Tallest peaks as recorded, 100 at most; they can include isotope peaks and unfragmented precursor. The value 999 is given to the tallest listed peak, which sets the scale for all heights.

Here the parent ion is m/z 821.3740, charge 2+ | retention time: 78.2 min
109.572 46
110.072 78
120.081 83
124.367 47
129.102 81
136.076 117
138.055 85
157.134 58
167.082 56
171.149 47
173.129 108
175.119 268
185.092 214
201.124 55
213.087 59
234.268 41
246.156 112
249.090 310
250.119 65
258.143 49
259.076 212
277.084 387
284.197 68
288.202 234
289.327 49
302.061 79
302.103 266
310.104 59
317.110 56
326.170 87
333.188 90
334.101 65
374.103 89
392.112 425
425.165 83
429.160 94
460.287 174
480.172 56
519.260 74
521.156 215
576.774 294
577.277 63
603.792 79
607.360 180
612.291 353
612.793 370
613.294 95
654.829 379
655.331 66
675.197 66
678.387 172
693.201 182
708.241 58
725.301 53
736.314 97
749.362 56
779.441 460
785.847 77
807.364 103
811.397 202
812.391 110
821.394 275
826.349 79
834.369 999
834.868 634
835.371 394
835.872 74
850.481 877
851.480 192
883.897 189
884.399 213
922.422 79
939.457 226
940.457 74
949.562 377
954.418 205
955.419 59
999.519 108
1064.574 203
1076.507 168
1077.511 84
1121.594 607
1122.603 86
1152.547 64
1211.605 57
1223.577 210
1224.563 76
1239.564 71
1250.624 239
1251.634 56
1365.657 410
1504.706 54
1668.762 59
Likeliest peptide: M[Oxidation]EDEGDVATAFTLAR
Probability: 0.99
Formula: C68H108N18O27S; Intensity explained: 38%
Annotated peaks:
| m/z | ion |
|---|---|
| 175.119 | y_1+ |
| 246.156 | y_2+ |
| 460.287 | y_4+ |
| 607.360 | y_5+ |
| 678.387 | y_6+ |
| 779.441 | y_7+ |
| 850.481 | y_8+ |
| 1064.574 | y_10+ |
| 1121.594 | y_11+ |
| 1250.624 | y_12+ |
| 1365.657 | y_13+ |
| 277.084 | b_2+ |
| 392.112 | b_3+ |
| 521.156 | b_4+ |
| 693.201 | b_6+ |
| 213.087 | b_2-CH4SO+ |
| 259.076 | b_2-H2O+ |
| 374.103 | b_3-H2O+ |
| 675.197 | b_6-H2O+ |
| 249.090 | a_2+ |
| 120.081 | imm. F |
| 851.480 | y_8+ isotope |
| 1122.603 | y_11+ isotope |
| 1251.634 | y_12+ isotope |

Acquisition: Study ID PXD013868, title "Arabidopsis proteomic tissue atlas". Sample source (organism): Arabidopsis thaliana. The peptides come from proteins digested with trypsin. MS instrument: Q Exactive HF | fragmentation: HCD.